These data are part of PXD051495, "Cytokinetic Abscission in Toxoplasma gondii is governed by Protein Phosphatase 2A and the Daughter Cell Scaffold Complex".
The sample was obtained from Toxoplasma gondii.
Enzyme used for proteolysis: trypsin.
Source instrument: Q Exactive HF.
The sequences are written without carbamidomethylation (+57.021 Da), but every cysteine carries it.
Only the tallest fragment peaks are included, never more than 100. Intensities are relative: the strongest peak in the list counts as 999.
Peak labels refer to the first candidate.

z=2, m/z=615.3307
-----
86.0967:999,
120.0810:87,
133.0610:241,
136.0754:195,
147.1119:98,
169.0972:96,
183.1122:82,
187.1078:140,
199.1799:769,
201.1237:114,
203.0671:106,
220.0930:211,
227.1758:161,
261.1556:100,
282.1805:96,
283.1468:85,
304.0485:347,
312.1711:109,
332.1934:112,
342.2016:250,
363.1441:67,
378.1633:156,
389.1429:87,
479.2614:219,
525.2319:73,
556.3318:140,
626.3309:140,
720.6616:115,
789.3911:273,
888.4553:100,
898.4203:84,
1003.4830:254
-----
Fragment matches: Imm-L/I (86.0967), Imm-F (120.0810), Imm-Y (136.0754), y1 (147.1119), a2 (199.1799), b2 (227.1758), y2 (261.1556), y3 (332.1934), b3 (342.2016), internal DVY (378.1633), y4 (479.2614), internal DVYF (525.2319), y5 (626.3309), y6 (789.3911), y7 (888.4553), y8 (1003.4830)
Plausible peptides:
- LLDVYFFANK 99%
Modified residues: none; Molecular formula: C61H88N12O15; Mass error: -1.9 ppm; Bonds covered: 8 of 9; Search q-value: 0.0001; Source protein: Glutamate/leucine/phenylalanine/valine dehydrogenase family protein (TGME49_249390, S8EVN8); Protein positions: 359-368; Taxon: Toxoplasma gondii; Precursor neutral mass: 1228.647 Da; Order taken from the database: none